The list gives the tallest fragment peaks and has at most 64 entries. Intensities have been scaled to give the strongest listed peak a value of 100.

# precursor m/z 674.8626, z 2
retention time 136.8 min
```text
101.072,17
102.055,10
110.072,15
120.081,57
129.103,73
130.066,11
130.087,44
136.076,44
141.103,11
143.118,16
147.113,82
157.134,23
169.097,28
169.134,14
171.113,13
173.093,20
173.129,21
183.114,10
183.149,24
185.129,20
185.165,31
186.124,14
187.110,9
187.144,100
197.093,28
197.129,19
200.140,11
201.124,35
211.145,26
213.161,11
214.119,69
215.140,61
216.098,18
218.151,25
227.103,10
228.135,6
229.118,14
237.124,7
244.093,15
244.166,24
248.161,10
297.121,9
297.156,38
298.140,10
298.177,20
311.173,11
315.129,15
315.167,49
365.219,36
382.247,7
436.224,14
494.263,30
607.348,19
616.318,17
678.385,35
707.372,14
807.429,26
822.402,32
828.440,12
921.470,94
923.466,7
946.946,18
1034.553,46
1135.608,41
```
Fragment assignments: y1 +K 147.113 | y2 +A 218.151 | y3 +F 365.219 | y4 +E 494.263 | y5 +L 607.348 | y6 +A 678.385 | y7 +E 807.429 | y8 +N 921.470 | y9 +L 1034.553 | y10 +T 1135.608 | b2 +VN 214.119 | b3 +T 315.167 | y1-H2O 129.103 | y1-NH3 130.087 | y2-H2O 200.140 | y2-NH3 201.124 | y11-H2O²⁺ 616.318 | b2-NH3 197.093 | b3-H2O 297.156 | b3-NH3 298.140 | a2 186.124 | int(AL-CO) 157.134 | int(AL) 185.129 | int(TL-CO) 187.144 | int(TL-H2O) 197.129 | int(TL) 215.140 | int(NT) 216.098 | int(LN) 228.135 | int(NE) 244.093 | int(NEA-H2O) 297.121 | int(NEA) 315.129 | imm. E 102.055 | imm. F 120.081
Call: VNTLNEALEFAK
ID confidence: firm, 99%
Precursor error: +5.3 ppm
Bonds covered: 10 of 11
Taxon: Homo sapiens

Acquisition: Species of origin: Homo sapiens. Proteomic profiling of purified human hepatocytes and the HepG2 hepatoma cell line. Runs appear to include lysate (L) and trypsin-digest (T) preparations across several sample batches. The sample: method: Q Exactive, LC-MS/MS. How were the ions fragmented? By HCD.